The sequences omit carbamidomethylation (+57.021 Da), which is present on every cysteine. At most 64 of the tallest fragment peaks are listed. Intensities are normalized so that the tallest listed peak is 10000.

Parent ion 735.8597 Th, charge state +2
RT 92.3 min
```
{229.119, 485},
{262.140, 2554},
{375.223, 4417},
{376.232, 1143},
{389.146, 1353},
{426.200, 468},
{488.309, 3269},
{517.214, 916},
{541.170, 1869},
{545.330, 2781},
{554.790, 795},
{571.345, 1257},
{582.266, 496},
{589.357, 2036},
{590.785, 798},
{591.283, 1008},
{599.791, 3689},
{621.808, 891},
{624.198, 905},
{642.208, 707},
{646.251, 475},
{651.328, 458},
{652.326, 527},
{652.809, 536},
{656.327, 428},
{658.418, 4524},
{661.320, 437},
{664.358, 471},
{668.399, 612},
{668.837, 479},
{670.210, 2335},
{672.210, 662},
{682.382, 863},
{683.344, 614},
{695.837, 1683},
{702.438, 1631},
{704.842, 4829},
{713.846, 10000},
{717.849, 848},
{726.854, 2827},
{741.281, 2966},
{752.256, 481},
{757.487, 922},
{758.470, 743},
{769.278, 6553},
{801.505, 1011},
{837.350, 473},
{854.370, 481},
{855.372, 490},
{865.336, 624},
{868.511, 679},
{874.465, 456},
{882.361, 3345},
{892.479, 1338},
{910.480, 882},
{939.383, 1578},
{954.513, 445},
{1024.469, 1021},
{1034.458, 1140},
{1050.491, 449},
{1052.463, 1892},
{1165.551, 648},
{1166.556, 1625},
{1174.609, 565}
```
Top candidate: DICQEVLTLLDK with an aluminium ion in place of three protons (+23.958 Da) (unlocalised)
Certainty: 90%
Also possible: nothing close
Neutral mass: 1469.705 Da
Matched peaks:
```
{229.119, 485} b2,
{262.140, 2554} y2,
{375.223, 4417} y3,
{376.232, 1143} unassigned,
{389.146, 1353} b3,
{426.200, 468} unassigned,
{488.309, 3269} y4,
{517.214, 916} b4,
{541.170, 1869} int(CQE[Cation:Al]V),
{545.330, 2781} unassigned,
{554.790, 795} unassigned,
{571.345, 1257} y5-18,
{582.266, 496} unassigned,
{589.357, 2036} y5,
{590.785, 798} unassigned,
{591.283, 1008} unassigned,
{599.791, 3689} unassigned,
{621.808, 891} y10(2+),
{624.198, 905} unassigned,
{642.208, 707} unassigned,
{646.251, 475} unassigned,
{651.328, 458} unassigned,
{652.326, 527} unassigned,
{652.809, 536} unassigned,
{656.327, 428} unassigned,
{658.418, 4524} unassigned,
{661.320, 437} unassigned,
{664.358, 471} unassigned,
{668.399, 612} unassigned,
{668.837, 479} unassigned,
{670.210, 2335} b5,
{672.210, 662} unassigned,
{682.382, 863} unassigned,
{683.344, 614} unassigned,
{695.837, 1683} unassigned,
{702.438, 1631} y6,
{704.842, 4829} unassigned,
{713.846, 10000} unassigned,
{717.849, 848} unassigned,
{726.854, 2827} precursor-18(2+),
{741.281, 2966} a6,
{752.256, 481} b6-17,
{757.487, 922} unassigned,
{758.470, 743} unassigned,
{769.278, 6553} b6,
{801.505, 1011} y7,
{837.350, 473} unassigned,
{854.370, 481} a7,
{855.372, 490} a7 13C,
{865.336, 624} b7-17,
{868.511, 679} unassigned,
{874.465, 456} unassigned,
{882.361, 3345} b7,
{892.479, 1338} unassigned,
{910.480, 882} unassigned,
{939.383, 1578} unassigned,
{954.513, 445} y8,
{1024.469, 1021} unassigned,
{1034.458, 1140} unassigned,
{1050.491, 449} unassigned,
{1052.463, 1892} unassigned,
{1165.551, 648} unassigned,
{1166.556, 1625} unassigned,
{1174.609, 565} unassigned
```

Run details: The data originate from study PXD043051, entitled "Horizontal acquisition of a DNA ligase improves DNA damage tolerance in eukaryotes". Sample from Adineta vaga. Recorded for this sample: material: whole animal soluble protein extract. Digested with trypsin. Instrument | timsTOF Pro.